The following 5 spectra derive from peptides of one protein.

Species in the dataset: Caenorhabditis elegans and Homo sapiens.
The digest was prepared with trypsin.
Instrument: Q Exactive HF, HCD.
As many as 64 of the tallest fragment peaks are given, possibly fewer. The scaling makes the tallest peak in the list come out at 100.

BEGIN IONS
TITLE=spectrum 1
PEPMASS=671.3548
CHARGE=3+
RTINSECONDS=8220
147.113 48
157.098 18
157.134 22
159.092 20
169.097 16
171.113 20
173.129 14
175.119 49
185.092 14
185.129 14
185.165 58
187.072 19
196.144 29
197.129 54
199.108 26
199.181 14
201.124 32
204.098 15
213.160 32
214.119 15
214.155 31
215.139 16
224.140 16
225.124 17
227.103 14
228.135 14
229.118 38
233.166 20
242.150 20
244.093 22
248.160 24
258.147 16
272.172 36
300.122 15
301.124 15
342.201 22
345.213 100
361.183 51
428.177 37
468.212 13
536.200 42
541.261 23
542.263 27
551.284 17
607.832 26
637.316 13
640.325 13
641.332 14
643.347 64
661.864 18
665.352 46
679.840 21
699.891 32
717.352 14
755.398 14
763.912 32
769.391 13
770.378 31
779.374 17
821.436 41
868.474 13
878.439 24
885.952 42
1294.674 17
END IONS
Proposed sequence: QLEDQIAILRDQLDGER
Confidence: 99%
Close rivals: none
Matched peaks:
175.119 y1
361.183 y3
717.352 y6
551.284 y9 2+
607.832 y10 2+
643.347 y11 2+
699.891 y12 2+
763.912 y13 2+
821.436 y14 2+
885.952 y15 2+
242.150 b2
755.398 y13-NH3 2+
224.140 b2-H2O
225.124 b2-NH3
468.212 b4-H2O
214.155 a2
665.352 parent-H2O 3+

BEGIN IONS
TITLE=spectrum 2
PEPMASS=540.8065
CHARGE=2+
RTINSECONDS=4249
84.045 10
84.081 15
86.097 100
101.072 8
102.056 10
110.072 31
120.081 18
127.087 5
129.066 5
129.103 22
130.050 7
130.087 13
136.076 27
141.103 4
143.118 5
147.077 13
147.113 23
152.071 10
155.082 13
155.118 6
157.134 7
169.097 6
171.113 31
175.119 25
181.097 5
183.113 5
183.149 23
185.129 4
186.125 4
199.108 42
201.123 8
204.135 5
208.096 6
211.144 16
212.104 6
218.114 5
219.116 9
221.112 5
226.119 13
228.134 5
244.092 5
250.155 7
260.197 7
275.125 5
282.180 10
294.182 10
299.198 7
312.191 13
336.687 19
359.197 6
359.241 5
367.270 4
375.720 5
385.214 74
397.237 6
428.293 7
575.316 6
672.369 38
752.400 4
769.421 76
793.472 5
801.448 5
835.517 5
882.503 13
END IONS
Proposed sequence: TPLPPSEALR
Confidence: 99%
Close rivals: none
Matched peaks:
175.119 y1
359.241 y3
575.316 y5
672.369 y6
336.687 y6 2+
769.421 y7
385.214 y7 2+
882.503 y8
199.108 b2
312.191 b3
752.400 y7-NH3
181.097 b2-H2O
294.182 b3-H2O
171.113 a2
157.134 internal-AL-CO
183.149 internal-PL-CO
185.129 internal-AL
211.144 internal-PL
84.045 imm(E-H2O)
86.097 imm(L/I)
102.056 imm(E)

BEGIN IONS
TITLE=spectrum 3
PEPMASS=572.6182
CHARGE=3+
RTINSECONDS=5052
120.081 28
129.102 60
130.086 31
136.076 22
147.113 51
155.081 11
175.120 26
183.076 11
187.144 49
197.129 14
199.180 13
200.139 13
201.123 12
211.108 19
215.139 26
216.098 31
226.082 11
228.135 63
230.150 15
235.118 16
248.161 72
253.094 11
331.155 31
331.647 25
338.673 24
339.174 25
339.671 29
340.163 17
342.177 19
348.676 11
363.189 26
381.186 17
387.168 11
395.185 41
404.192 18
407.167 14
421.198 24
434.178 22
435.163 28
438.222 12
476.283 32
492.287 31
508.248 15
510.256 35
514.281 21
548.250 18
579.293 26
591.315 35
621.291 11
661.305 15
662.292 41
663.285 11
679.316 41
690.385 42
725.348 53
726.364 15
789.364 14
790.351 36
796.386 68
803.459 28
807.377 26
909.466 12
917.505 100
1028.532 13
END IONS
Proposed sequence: QADHLNQLASQFDTK
Confidence: 99%
Close rivals: none
Matched peaks:
147.113 y1
248.161 y2
363.189 y3
510.256 y4
725.348 y6
796.386 y7
909.466 y8
679.316 b6
340.163 b6 2+
807.377 b7
404.192 b7 2+
129.102 y1-H2O
130.086 y1-NH3
230.150 y2-H2O
621.291 y5-NH3
183.076 b2-NH3
434.178 b4-H2O
435.163 b4-NH3
548.250 b5-NH3
661.305 b6-H2O
662.292 b6-NH3
331.155 b6-H2O 2+
331.647 b6-NH3 2+
789.364 b7-H2O
790.351 b7-NH3
395.185 b7-H2O 2+
216.098 internal-SQ
253.094 internal-DH
120.081 imm(F)
Likely also present: VQNLVDLTSR [z=2] - y1 175.120, b2 228.135, b3 342.177, y4 476.283, y5 591.315, y6 690.385, y7 803.459, y8 917.505

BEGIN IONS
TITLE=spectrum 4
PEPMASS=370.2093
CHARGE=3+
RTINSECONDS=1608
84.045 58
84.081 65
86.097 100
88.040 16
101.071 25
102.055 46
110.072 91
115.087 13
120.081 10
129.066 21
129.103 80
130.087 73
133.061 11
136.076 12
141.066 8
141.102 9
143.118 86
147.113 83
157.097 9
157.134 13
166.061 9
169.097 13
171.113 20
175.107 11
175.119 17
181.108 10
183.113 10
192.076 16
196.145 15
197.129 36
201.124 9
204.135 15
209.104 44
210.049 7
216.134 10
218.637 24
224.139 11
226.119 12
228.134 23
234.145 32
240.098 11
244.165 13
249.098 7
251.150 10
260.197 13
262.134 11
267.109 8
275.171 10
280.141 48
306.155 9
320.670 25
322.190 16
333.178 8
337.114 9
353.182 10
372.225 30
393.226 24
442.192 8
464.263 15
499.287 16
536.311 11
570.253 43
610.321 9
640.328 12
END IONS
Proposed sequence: AAHLAEQQLK
Confidence: 95%
Close rivals: AHALAEQQLK - 5%
Matched peaks, assuming the first:
147.113 y1
260.197 y2
280.141 b3
393.226 b4
464.263 b5
129.103 y1-H2O
130.087 y1-NH3
499.287 y4-NH3
115.087 a2
322.190 internal-AHL
84.045 imm(E-H2O)
84.081 imm(K-NH3)
86.097 imm(L/I)
101.071 imm(Q)
102.055 imm(E)
110.072 imm(H)

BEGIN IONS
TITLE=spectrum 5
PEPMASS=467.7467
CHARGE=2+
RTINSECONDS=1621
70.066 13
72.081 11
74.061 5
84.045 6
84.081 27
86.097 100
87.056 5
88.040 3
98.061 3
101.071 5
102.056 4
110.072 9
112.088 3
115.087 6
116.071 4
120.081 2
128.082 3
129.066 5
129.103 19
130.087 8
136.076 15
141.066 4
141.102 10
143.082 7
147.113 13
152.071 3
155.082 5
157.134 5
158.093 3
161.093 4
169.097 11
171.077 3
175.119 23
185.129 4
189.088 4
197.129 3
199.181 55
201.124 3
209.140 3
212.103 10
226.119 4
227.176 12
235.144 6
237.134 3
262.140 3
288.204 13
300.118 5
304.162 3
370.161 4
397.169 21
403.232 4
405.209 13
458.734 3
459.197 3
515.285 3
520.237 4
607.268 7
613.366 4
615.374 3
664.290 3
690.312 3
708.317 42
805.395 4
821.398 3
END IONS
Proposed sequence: LITSDTER
Confidence: 99%
Close rivals: none
Matched peaks:
175.119 y1
304.162 y2
405.209 y3
520.237 y4
607.268 y5
708.317 y6
821.398 y7
227.176 b2
158.093 y1-NH3
690.312 y6-H2O
199.181 a2
161.093 internal-TS-CO
171.077 internal-TS-H2O
189.088 internal-TS
74.061 imm(T)
84.045 imm(E-H2O)
86.097 imm(L/I)
88.040 imm(D)
102.056 imm(E)
112.088 imm(R-NH3)

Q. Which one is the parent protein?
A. Rootletin-like coiled-coil domain-containing protein (lfi-1, A0A5E4LWV7, Caenorhabditis elegans).